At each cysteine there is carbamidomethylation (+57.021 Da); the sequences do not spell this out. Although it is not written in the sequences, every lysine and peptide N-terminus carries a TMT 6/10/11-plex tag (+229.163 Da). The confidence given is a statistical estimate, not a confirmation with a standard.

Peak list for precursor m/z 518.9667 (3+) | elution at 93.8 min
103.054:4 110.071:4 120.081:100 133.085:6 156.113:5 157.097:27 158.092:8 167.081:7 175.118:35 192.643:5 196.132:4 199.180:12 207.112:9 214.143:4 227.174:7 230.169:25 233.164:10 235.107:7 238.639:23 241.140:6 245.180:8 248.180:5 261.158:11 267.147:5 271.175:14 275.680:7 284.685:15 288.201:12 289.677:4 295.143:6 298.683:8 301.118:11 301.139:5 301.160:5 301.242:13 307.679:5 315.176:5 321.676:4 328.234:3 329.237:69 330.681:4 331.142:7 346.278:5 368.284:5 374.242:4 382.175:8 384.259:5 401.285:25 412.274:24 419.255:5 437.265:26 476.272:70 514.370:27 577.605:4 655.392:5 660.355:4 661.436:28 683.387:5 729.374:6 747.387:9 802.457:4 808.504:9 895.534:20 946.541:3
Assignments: y1 = 175.118, y2 = 288.201, y3 = 401.285, y4 = 514.370, y5 = 661.436, y6 = 808.504, y7 = 895.534, b1 = 329.237, b2 = 476.272, b4 = 660.355, b5 = 747.387, y1-NH3 = 158.092, y2-NH3 = 271.175, y3-NH3 = 384.259, b2-CH4SO = 412.274, b5-CH4SO = 683.387, b5-H2O = 729.374, a1 = 301.242, int. LL-CO = 199.180, int. SF-CO = 207.112, int. LL = 227.174, int. FL-CO = 233.164, int. SF = 235.107, int. FL = 261.158, int. FF-CO = 267.147, int. FF = 295.143, int. FLL = 374.242, int. SFF = 382.175, imm. F = 120.081, intact tag = 230.169
Ranked matches:
- VM[Oxidation]PSSFFLLLR, secure
Modified residues: oxidation on M2
Theoretical neutral mass: 1553.8843 Da
Precursor error: -3.8 ppm
Backbone bonds with an ion: 9 of 10
Organism: Mus musculus
Neutral mass: 1553.878 Da

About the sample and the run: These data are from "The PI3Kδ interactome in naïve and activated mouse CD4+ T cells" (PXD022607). This sample is of Mus musculus origin. Recorded for this sample: material: CD4+ T cell blasts; extract: streptavidin affinity purification; mixed: p110δ-AviTag vs control pull-down, unstimulated vs TCR-stimulated. Proteolysis: trypsin. Mass spectrometer Q Exactive Plus, fragmentation HCD.